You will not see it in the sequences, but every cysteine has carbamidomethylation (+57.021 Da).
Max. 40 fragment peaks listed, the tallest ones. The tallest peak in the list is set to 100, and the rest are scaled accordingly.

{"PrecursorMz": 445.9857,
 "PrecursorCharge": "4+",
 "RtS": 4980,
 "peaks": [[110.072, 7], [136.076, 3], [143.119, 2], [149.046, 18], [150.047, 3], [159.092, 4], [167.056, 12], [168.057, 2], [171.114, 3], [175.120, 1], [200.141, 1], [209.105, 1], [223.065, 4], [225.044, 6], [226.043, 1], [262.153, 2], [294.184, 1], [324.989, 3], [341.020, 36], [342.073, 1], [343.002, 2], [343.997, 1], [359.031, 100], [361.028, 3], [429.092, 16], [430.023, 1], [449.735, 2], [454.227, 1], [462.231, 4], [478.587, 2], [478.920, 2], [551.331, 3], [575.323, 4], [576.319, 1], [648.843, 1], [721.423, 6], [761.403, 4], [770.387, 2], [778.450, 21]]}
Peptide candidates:
- LYAHEVVAHWIAESR [0.90]
Modifications: none
Molecular formula: C82H121N23O22
Calculated mass: 1779.9057 Da
Error: +4.5 ppm
Backbone bonds with an ion: 8 of 14
Protein match: Acyl-CoA dehydrogenase family member 11 (ACAD11, Q709F0)
Location: 664-678
Precursor neutral mass: 1779.914 Da
Order not shown by the fragments: L1-A3, E5-A8, A12-E13
Peak identities: 110.072 -> imm(H), 136.076 -> imm(Y), 159.092 -> imm(W), 175.120 -> y1, 262.153 -> y2, 449.735 -> y7++, 462.231 -> y4, 478.587 -> y12+++, 478.920 -> y12+++ isotope, 575.323 -> y5, 648.843 -> y11++, 761.403 -> y6

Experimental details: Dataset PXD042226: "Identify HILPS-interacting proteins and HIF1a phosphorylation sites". The sample comes from Homo sapiens. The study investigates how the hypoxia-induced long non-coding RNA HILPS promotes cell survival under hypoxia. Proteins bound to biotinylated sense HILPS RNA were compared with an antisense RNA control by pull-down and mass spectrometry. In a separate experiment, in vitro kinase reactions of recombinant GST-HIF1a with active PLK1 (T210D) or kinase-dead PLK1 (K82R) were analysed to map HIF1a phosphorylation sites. Conditions of this sample: material: RNA pull-down eluate; treatment: bait: biotinylated sense HILPS RNA. Protein cleavage by trypsin. Instrument = Q Exactive; fragmentation = HCD.